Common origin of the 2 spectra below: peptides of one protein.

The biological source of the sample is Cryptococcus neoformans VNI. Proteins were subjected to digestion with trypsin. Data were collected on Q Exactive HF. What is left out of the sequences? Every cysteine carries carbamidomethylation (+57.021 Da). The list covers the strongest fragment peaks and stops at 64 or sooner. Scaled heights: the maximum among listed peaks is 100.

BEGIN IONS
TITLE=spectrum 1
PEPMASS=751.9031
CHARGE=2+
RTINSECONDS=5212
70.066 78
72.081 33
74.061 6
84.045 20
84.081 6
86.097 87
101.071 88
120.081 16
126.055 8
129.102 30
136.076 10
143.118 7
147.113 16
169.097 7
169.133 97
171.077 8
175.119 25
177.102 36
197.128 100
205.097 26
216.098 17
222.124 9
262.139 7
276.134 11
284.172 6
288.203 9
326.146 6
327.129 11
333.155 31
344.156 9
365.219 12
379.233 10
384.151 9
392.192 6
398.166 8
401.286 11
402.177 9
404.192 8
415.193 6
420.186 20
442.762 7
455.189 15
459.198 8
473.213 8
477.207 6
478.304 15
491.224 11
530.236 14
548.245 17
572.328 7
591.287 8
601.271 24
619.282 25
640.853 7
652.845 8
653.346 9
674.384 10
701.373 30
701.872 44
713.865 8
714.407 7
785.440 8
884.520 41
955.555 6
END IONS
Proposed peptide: GFQSGAAPLSADLIR 0.99
Labelled peaks:
mz,ion
70.066,imm. P
84.045,imm. Q-17
86.097,imm. L/I
101.071,imm. Q
120.081,imm. F
169.097,internal AP
175.119,y1
177.102,a2
205.097,b2
216.098,internal QS
276.134,internal FQ
288.203,y2
333.155,b3
344.156,internal QSGA
392.192,a4
401.286,y3
402.177,b4-18
420.186,b4
442.762,y8^2
459.198,b5-18
477.207,b5
530.236,b6-18
548.245,b6
591.287,a7
601.271,b7-18
619.282,b7
640.853,y13-18^2
674.384,y6
884.520,y8
955.555,y9

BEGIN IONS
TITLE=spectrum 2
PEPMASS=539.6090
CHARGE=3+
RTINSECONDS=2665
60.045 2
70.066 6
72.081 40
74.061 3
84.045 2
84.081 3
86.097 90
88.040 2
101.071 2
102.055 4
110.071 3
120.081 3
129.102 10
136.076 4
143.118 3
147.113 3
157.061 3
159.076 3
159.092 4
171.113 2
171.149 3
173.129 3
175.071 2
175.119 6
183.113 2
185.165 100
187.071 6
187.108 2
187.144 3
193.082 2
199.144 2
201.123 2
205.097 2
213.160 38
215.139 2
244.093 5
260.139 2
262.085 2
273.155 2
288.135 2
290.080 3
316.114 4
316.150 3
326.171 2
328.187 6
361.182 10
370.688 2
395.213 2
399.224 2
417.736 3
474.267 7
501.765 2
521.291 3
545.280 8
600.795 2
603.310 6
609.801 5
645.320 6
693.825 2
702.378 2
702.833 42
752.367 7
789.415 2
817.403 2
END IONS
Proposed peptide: LVDAESGKDVEIGER 0.99
Labelled peaks:
mz,ion
60.045,imm. S
72.081,imm. V
84.045,imm. E-18
84.081,imm. K-17
86.097,imm. L/I
88.040,imm. D
102.055,imm. E
143.118,internal IG-28
159.076,internal DA-28
171.113,internal IG
175.119,y1
185.165,a2
187.071,internal DA
213.160,b2
273.155,internal SGK
316.114,internal DAE
328.187,b3
361.182,y3
399.224,b4
474.267,y4
501.765,y9^2
545.280,y10^2
600.795,y11-18^2
603.310,y5
609.801,y11^2
645.320,y12^2
693.825,y13-18^2
702.378,y6
702.833,y13^2
752.367,y14^2
817.403,y7

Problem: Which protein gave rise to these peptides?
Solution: AMP-binding protein (CNAG_06433, J9VYY9).

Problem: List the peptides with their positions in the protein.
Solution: GFQSGAAPLSADLIR (392-406), LVDAESGKDVEIGER (456-470).

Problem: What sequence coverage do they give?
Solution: Covered residues: 30/646 (5%).